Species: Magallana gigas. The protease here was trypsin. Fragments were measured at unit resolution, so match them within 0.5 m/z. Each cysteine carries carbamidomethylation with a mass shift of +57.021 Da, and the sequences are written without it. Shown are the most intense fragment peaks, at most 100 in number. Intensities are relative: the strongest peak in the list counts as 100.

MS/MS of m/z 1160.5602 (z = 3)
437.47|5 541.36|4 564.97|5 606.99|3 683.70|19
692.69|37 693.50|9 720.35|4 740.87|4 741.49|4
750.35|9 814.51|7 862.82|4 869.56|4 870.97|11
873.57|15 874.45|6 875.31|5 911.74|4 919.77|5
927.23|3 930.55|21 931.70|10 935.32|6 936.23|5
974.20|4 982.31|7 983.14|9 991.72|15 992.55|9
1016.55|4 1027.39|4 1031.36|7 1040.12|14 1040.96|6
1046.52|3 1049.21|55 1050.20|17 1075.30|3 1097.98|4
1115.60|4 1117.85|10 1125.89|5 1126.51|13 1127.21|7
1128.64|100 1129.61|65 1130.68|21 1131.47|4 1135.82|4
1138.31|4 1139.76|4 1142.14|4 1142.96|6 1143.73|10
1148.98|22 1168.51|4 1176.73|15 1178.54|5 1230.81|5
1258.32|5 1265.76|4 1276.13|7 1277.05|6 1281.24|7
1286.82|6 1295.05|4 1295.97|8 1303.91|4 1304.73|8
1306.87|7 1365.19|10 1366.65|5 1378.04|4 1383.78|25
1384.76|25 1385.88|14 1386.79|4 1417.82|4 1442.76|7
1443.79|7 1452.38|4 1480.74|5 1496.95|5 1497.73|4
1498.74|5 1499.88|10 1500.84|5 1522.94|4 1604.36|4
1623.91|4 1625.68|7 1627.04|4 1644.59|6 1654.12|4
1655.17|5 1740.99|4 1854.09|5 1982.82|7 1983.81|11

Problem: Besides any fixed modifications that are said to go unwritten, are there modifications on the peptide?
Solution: No.

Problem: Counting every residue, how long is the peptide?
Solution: Residues: 31.

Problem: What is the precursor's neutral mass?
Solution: 3478.659 Da, found by subtracting 1.00728 from the m/z and multiplying the difference by 3.

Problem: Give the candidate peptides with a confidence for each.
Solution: LATEQSEEQVLHMEDLQDPGTPTGPPLEYVR
Match confidence: 0.99

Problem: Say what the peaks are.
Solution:
y10	1128.64
y10 isotope	1129.61
b18++	1049.21
y13++	692.69
y13 isotope	1384.76
y13	1383.78
y8	930.55
b12++	683.70
y7	873.57
b17++	991.72
b21++	1176.73
b18-H2O++	1040.12
y20++ or b20++	1126.51
y8 isotope	931.70
y7 isotope	874.45
y12	1286.82
y14	1498.74
y14-H2O	1480.74
b9	1016.55
b10	1115.60

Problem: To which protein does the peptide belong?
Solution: Bcl-2 Bcl-2 homology region 1-3 domain-containing protein (A0A8W8NLG0), residues 42 to 72 (shared; other genes: 2).

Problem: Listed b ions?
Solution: b9, b10, b12, b17, b18 and b21.

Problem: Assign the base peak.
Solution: m/z 1128.64 is due to y10, that is, the last 10 residues (PTGPPLEYVR), charge 1+.